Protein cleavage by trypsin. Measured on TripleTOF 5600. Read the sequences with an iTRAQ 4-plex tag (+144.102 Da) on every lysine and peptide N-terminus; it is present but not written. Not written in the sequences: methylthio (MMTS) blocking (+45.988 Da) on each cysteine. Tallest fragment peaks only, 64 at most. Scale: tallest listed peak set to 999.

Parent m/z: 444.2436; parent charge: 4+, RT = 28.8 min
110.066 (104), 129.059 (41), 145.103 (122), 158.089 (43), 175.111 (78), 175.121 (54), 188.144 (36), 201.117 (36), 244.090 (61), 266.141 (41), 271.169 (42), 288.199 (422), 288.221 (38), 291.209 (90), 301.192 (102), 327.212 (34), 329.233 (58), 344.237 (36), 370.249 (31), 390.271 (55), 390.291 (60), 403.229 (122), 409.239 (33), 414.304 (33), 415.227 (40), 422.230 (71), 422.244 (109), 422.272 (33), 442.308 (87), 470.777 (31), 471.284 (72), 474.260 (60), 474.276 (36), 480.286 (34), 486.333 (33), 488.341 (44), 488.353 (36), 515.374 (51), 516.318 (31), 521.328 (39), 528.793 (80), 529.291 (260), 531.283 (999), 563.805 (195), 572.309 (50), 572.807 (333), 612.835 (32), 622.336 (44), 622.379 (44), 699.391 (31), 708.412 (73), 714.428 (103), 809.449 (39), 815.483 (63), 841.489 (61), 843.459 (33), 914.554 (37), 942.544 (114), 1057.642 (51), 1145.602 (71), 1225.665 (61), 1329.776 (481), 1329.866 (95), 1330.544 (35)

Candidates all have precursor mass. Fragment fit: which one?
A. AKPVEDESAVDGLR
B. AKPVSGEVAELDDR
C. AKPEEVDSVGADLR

C
Ion types: b and y; matched: 5 for A, 2 for B and 12 for C.

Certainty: near certain, 99%
Annotation: 158.089 = y1-NH3 | 175.121 = y1 | 244.090 = int. GAD | 266.141 = y5++ | 271.169 = y2-NH3 | 288.199 = y2 | 403.229 = y3 | 422.244 = b5++ | 474.260 = y4 | 488.341 = b2 | 529.291 = b7++ | 531.283 = y5 | 563.805 = b8-H2O++ | 572.807 = b8++ | 622.336 = b9++ | 699.391 = y7-H2O | 714.428 = b4 | 815.483 = a5 | 843.459 = b5 | 914.554 = a6 | 942.544 = b6 | 1225.665 = b9-H2O